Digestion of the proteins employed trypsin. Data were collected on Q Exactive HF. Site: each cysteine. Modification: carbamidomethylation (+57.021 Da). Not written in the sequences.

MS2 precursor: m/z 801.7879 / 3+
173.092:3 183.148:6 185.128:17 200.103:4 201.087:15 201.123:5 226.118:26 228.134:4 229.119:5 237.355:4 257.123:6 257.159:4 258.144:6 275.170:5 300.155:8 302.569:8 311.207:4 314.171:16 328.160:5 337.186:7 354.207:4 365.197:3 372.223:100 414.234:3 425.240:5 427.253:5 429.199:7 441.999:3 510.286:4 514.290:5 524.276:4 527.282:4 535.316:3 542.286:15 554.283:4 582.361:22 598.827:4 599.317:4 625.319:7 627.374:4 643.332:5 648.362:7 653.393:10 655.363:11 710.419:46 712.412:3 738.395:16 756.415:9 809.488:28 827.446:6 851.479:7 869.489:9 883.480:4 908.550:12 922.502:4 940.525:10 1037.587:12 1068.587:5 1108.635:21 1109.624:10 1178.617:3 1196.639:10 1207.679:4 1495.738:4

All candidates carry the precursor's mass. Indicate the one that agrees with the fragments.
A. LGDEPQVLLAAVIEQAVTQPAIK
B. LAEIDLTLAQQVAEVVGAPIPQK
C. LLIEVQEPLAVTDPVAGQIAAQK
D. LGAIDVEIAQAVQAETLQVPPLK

B, sequence LAEIDLTLAQQVAEVVGAPIPQK.

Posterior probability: 0.99
Interpreted peaks: 275.170 y2, 372.223 y3, 582.361 y5, 653.393 y6, 710.419 y7, 809.488 y8, 908.550 y9, 1037.587 y10, 1108.635 y11, 185.128 b2, 314.171 b3, 427.253 b4, 542.286 b5, 655.363 b6, 756.415 b7, 869.489 b8, 940.525 b9, 1068.587 b10, 1196.639 b11, 257.159 y2-H2O, 258.144 y2-NH3, 524.276 b5-H2O, 738.395 b7-H2O, 851.479 b8-H2O, 173.092 internal AE-CO, 200.103 internal AQ, 201.087 internal AE, 201.123 internal ID-CO, 226.118 internal PQ, 228.134 internal QV, 229.119 internal ID, 257.123 internal QQ, 300.155 internal VAE, 328.160 internal AQQ, 414.234 internal TLAQ, 429.199 internal AEID